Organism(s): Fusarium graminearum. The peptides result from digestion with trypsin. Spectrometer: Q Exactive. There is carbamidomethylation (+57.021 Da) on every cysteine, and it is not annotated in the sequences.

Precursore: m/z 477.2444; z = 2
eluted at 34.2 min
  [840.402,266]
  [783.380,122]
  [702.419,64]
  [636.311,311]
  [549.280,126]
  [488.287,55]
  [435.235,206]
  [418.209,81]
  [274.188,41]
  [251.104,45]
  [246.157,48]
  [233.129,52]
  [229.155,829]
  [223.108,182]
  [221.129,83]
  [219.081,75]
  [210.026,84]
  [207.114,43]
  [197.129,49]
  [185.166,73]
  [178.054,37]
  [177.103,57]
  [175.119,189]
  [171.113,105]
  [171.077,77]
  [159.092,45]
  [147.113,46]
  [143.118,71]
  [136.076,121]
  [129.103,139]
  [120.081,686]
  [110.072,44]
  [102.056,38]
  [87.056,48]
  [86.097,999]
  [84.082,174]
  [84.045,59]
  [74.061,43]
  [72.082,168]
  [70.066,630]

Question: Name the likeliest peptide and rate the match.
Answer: LGFSNPYR (0.99)

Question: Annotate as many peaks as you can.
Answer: 175.119 is y(1)+ | 435.235 is y(3)+ | 549.280 is y(4)+ | 636.311 is y(5)+ | 783.380 is y(6)+ | 840.402 is y(7)+ | 171.113 is b(2)+ | 418.209 is y(3)-NH3+ | 143.118 is a(2)+ | 70.066 is immonium P | 86.097 is immonium L/I | 87.056 is immonium N | 120.081 is immonium F | 136.076 is immonium Y

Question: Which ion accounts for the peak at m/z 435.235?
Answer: That's y(3)+ at m/z 435.235, in other words the last 3 residues (PYR), charge 1+.